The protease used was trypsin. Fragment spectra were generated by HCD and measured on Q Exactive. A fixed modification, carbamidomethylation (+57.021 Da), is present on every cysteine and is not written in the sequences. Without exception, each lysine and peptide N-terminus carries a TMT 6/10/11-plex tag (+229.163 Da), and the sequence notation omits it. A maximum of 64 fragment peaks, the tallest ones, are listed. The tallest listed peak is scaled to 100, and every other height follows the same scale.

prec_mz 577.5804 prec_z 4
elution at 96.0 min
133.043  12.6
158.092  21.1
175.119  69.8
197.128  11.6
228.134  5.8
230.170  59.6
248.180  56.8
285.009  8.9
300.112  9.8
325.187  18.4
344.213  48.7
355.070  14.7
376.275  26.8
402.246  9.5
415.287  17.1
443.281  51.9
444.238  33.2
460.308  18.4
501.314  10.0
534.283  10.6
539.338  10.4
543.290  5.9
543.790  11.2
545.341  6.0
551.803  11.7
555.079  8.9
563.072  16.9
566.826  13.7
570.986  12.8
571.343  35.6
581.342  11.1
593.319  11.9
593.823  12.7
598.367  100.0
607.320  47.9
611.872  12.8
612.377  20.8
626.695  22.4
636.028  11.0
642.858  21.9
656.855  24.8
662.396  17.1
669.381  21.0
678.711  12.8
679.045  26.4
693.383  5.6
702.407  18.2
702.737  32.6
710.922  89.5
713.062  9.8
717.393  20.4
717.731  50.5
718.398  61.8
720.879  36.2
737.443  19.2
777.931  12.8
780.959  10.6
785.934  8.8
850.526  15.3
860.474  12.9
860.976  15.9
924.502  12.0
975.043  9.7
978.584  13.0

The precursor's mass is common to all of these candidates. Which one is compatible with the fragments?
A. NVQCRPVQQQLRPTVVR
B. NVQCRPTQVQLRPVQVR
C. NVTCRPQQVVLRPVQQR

NVQCRPTQVQLRPVQVR, choice B.

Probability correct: 99%
Annotation: 133.043 is immonium C(cam), 158.092 is y1-NH3, 175.119 is y1, 197.128 is int. PV, 228.134 is int. VQ, 230.170 is whole tag, 325.187 is int. PVQ, 344.213 is b1, 402.246 is y3, 415.287 is a2, 443.281 is b2, 444.238 is b5^2+, 501.314 is y4, 534.283 is b7-H2O^2+, 543.290 is b7^2+, 571.343 is b3, 581.342 is y5-NH3, 598.367 is y5, 607.320 is b8^2+, 611.872 is y10^2+, 636.028 is b14^3+, 656.855 is b9^2+, 662.396 is y11^2+, 678.711 is b15^3+, 679.045 is b15^3+ 13C, 702.407 is y12-NH3^2+, 710.922 is y12^2+, 720.879 is b10^2+, 737.443 is y6-NH3, 850.526 is y7-NH3, 860.474 is y14-NH3^2+, 860.976 is y14-NH3^2+ 13C, 924.502 is y15-NH3^2+, 978.584 is y8-NH3